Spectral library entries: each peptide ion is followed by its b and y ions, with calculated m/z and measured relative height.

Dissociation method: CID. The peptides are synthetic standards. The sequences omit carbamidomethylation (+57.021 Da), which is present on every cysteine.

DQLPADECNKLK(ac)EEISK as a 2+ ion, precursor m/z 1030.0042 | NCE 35
347.2289[1] y3
357.1768[1] b3
476.2715[5] y4
525.2667[1] b5
605.3141[5] y5
640.2937[1] b6
710.3610[6] y11^2
727.8508[1] b12^2
767.8745[2] y12^2
769.3363[2] b7
775.4196[7] y6
792.3721[2] b13^2
803.3931[2] y13^2
851.9194[100] y14^2
856.8934[3] b14^2
888.5037[8] y7
908.4615[25] y15^2
913.4355[4] b15^2
929.3669[2] b8
956.9515[2] b16^2
972.4908[28] y16^2
1016.5986[2] y8
1130.6416[3] y9
1171.5048[1] b10
1284.5889[5] b11
1290.6722[6] y10
1419.7148[14] y11
1454.6945[5] b12
1534.7417[3] y12
1583.7369[3] b13
1605.7788[1] y13
1702.8317[12] y14
1712.7795[2] b14
1825.8636[3] b15

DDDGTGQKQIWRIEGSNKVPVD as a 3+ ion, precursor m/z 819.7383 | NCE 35
330.1660[21] y3
429.2344[2] y4
607.3304[1] y11^2
671.3723[2] y6
689.2373[3] b7
700.3701[5] y12^2
756.9121[1] y13^2
757.3734[2] b13^2
884.9888[3] y15^2
893.9214[1] b16^2
944.4683[2] y9
945.3908[2] b9
950.9428[5] b17^2
977.5289[2] y17^2
1014.9903[28] b18^2
1056.5635[18] y19^2
1057.5524[2] y10
1058.4749[2] b10
1064.5245[100] b19^2
1114.0769[2] y20^2

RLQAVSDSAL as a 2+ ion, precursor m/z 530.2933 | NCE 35
203.1390[7] y2
290.1711[4] y3
398.2510[9] b3
405.1980[6] y4
429.2274[13] b8^2
464.7460[100] b9^2
469.2881[6] b4
492.2300[54] y5
568.3566[67] b5
591.2985[4] y6
655.3886[7] b6
662.3356[6] y7
770.4155[9] b7
857.4476[19] b8
928.4847[39] b9

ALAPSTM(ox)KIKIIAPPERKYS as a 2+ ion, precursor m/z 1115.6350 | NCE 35
553.3093[10] y4
876.4574[100] y7
929.5125[10] b9
947.4945[45] y8
981.5821[10] b18^2
988.0559[65] y17^2
1023.5745[15] y18^2
1057.6074[5] b10
1060.5786[35] y9
1063.1138[20] b19^2
1170.6915[10] b11
1173.6626[20] y10
1283.7755[10] b12
1301.7576[25] y11
1354.8126[30] b13
1414.8417[10] y12

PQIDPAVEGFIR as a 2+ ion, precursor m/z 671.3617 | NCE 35
226.1186[22] b2
339.2027[11] b3
444.7505[2] y8^2
454.2296[42] b4
492.2929[10] y4
621.3355[12] y5
622.3195[6] b6
720.4039[4] y6
721.3879[6] b7
791.4410[3] y7
850.4305[5] b8
888.4938[100] y8
1003.5208[39] y9
1116.6047[47] y10
1167.6045[1] b11
1244.6633[1] y11

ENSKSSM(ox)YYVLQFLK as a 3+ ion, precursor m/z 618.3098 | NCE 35
244.0928[2] b2
260.1969[8] y2
268.1656[1] y4^2
324.7076[6] y5^2
331.1248[2] b3
374.2418[10] y6^2
390.6633[3] b7^2
407.2653[25] y3
455.7735[17] y7^2
459.2198[4] b4
472.1949[8] b8^2
535.3239[53] y4
537.3051[15] y8^2
546.2518[9] b5
553.7266[24] b9^2
603.2608[31] b10^2
610.8228[1] y9^2
633.2839[5] b6
648.4079[84] y5
654.3389[5] y10^2
659.8029[18] b11^2
697.8549[5] y11^2
723.8321[9] b12^2
747.4763[100] y6
761.9023[22] y12^2
780.3193[5] b7
797.3663[10] b13^2
805.4183[11] y13^2
853.9084[20] b14^2
862.4398[5] y14^2
910.5397[26] y7
943.3826[4] b8
1073.6030[12] y8
1106.4459[2] b9
1205.5143[1] b10

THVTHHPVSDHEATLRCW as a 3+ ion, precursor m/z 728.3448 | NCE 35
239.1139[15] b2
338.1823[14] b3
365.1278[2] y2
439.2299[3] b4
455.2381[3] b8^2
521.2289[5] y3
536.7533[15] y8^2
556.2676[12] b10^2
576.2889[6] b5
594.2667[3] y9^2
624.7971[7] b11^2
634.3130[7] y4
637.7828[8] y10^2
687.3170[3] y11^2
689.3184[28] b12^2
713.3478[25] b6
735.3607[15] y5
775.3608[3] b14^2
804.3728[31] y13^2
806.3978[33] y6
810.4006[1] b7
831.9028[2] b15^2
872.9023[24] y14^2
909.4689[9] b8
923.4261[66] y15^2
935.4404[20] y7
972.9603[100] y16^2
1072.4993[18] y8
1111.5280[12] b10
1187.5262[3] y9
1274.5582[5] y10
1373.6267[2] y11
1470.6794[12] y12

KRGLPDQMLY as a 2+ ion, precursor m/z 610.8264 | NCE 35
182.0812[2] y1
285.2033[2] b2
295.1652[7] y2
342.2248[2] b3
398.2272[4] b7^2
426.2057[6] y3
455.3089[39] b4
463.7475[22] b8^2
520.2895[100] b9^2
552.3616[2] b5
554.2643[9] y4
667.3886[26] b6
766.3440[9] y6
795.4471[8] b7
926.4877[13] b8
1039.5717[3] b9
1092.5507[2] y9

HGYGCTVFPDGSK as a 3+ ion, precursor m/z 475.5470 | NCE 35
252.1266[3] y5^2
325.6609[20] y6^2
338.6290[6] b6^2
375.1951[5] y7^2
388.1632[45] b7^2
425.7189[3] y8^2
461.6974[23] b8^2
503.2460[20] y5
575.2031[3] b5
650.3144[100] y6
676.2508[12] b6
749.3828[5] y7
775.3192[14] b7

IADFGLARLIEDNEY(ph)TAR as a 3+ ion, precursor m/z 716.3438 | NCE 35
246.1561[3] y2
300.1554[23] b3
347.2037[8] y3
360.1416[2] y5^2
417.1631[5] y6^2
422.7374[10] b8^2
447.2238[9] b4
474.6766[8] y7^2
479.2794[24] b9^2
504.2453[15] b5
535.8215[25] b10^2
539.1979[17] y8^2
590.2334[38] y4
595.7399[10] y9^2
600.3428[13] b11^2
617.3293[17] b6
652.2819[13] y10^2
657.8563[16] b12^2
688.3665[21] b7
730.3325[28] y11^2
765.8511[41] y12^2
779.3990[26] b14^2
822.3931[18] y13^2
833.3189[17] y6
844.4676[17] b8
850.9038[82] y14^2
900.9138[4] b15^2
924.4380[75] y15^2
948.3459[22] y7
951.4377[3] b16^2
957.5516[26] b9
981.9515[100] y16^2
986.9562[2] b17^2
1017.4700[49] y17^2
1070.6357[14] b10
1077.3884[26] y8
1190.4725[4] y9
1199.6783[6] b11
1314.7052[2] b12

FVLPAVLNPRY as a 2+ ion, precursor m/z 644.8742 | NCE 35
247.1441[19] b2
360.2282[16] b3
435.2350[11] y3
465.2638[100] y8^2
521.8058[53] y9^2
528.3181[3] b5
549.2780[17] y4
554.3373[5] b10^2
627.3865[14] b6
662.3621[18] y5
740.4705[12] b7
761.4304[6] y6
832.4676[3] y7
854.5134[7] b8
929.5203[77] y8
1042.6044[9] y9

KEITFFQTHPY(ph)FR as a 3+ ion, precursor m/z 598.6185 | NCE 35
175.1190[8] y1
186.1181[1] b3^2
258.1448[6] b2
283.1122[3] y3^2
310.1761[1] b5^2
322.1874[5] y2
331.6385[14] y4^2
371.2289[9] b3
383.7103[5] b6^2
400.1680[7] y5^2
447.7396[3] b7^2
450.6918[6] y6^2
472.2766[4] b4
498.2635[10] b8^2
514.7211[4] y7^2
565.2170[8] y3
566.7929[51] b9^2
588.2553[20] y8^2
615.3193[2] b10^2
619.3450[4] b5
662.2698[100] y4
712.3134[50] y10^2
736.8341[3] b11^2
766.4134[13] b6
768.8554[97] y11^2
799.3287[17] y5
810.3683[5] b12^2
833.3767[99] y12^2
894.4720[3] b7
900.3764[8] y6
995.5197[9] b8
1028.4349[1] y7
1132.5786[3] b9
1175.5034[1] y8